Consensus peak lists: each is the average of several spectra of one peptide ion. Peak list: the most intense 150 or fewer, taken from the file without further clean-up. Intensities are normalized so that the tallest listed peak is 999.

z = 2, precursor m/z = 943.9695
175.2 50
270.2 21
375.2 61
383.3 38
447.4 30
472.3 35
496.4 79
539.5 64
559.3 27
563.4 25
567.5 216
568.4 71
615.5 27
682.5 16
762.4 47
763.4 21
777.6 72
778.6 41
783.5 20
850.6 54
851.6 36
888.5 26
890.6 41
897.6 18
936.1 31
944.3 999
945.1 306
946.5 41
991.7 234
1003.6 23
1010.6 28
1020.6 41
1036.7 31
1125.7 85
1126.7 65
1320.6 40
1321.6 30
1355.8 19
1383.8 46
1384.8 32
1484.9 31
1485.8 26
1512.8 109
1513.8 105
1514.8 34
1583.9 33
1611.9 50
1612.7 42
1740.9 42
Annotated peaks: 270.2 (b2), 375.2 (y3), 383.3 (b3), 496.4 (b4), 539.5 (a5), 563.4 (b9^2+), 567.5 (b5), 568.4 (b5 iso1), 615.5 (y5-H2O), 762.4 (y6), 763.4 (y6 iso1), 850.6 (b7), 851.6 (b7 iso1), 1010.6 (b8), 1125.7 (b9), 1126.7 (b9 iso1), 1320.6 (y10), 1321.6 (y10 iso1), 1383.8 (b11), 1384.8 (b11 iso1), 1512.8 (b12), 1513.8 (b12 iso1), 1611.9 (b13), 1612.7 (b13 iso1), 1740.9 (b14)
Sequences that fit:
#1 RLILAPWC[Carbamidomethyl]DEEEVEK | 0.99
Modifications: carbamidomethylation on C8
Elemental formula: C83H131N21O27S
Share of listed intensity explained: 39%
Bonds covered: 11 of 14

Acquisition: The material is from Zea mays. Fragmented using HCD. MS2 resolution: low (0.5 m/z tolerance).